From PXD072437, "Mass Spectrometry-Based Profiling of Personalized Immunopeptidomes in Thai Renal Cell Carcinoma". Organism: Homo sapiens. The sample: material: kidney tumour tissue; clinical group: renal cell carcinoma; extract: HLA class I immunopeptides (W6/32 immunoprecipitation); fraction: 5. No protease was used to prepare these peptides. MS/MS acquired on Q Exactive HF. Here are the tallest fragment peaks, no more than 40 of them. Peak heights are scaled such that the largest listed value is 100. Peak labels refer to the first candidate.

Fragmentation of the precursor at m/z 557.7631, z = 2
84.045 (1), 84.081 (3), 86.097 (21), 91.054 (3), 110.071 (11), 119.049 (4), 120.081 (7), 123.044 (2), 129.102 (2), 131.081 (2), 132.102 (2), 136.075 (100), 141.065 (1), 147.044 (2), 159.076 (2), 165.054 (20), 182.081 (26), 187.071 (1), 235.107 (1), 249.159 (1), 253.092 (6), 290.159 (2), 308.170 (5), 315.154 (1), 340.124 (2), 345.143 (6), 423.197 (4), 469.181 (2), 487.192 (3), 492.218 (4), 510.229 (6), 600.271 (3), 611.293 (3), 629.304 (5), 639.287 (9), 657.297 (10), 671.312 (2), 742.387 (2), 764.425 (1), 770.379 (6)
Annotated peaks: y1 (182.081), y2 (345.143), b3 (308.170), b4 (423.197), b5 (510.229), b6 (657.297), b7 (770.379), b3-H2O (290.159), b5-H2O (492.218), b6-H2O (639.287), a6 (629.304), a7 (742.387), int. SF (235.107), int. HD (253.092), int. HDS (340.124), int. HDSF (487.192), imm. L/I (86.097), imm. H (110.071), imm. F (120.081), imm. Y (136.075)
Suggested sequence: AVHDSFLYY [confident]
Elemental formula: C54H71N11O15
Theoretical neutral mass: 1113.5131 Da
Error: -1.3 ppm
Explained intensity: 80%
Cleavages seen: 6 of 8
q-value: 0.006
Protein match: Low-density lipoprotein receptor-related protein 2 (LRP2, P98164)
Precursor neutral mass: 1113.512 Da